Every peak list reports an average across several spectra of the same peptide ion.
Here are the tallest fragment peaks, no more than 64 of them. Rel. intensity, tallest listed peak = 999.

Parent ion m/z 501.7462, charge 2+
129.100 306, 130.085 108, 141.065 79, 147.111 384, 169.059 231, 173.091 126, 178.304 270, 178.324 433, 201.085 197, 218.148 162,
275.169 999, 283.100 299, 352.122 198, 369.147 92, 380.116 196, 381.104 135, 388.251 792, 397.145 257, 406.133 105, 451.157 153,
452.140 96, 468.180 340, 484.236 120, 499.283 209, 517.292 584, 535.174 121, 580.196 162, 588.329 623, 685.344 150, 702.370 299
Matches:
1) EGNNAELGAK (confidence 99%)
PTMs: none | Monoisotopic mass: 1001.4778 Da | Explained intensity: 74% | From protein: Succinate--CoA ligase [ADP-forming] subunit beta (sucC, P0A836)
Peak identities:
y3: 275.17
y4: 388.25
y6: 588.33
y5: 517.29
y1: 147.11
b5-H2O: 468.18
y1-H2O: 129.10
y7: 702.37
b3-H2O: 283.10
b4-H2O: 397.15
b2-H2O: 169.06
y5-H2O: 499.28
internal-AE: 201.09
y2: 218.15
y7-NH3: 685.34
internal-AE-CO: 173.09
y1-NH3: 130.09

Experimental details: Origin (species): Escherichia coli. Fragmentation = HCD.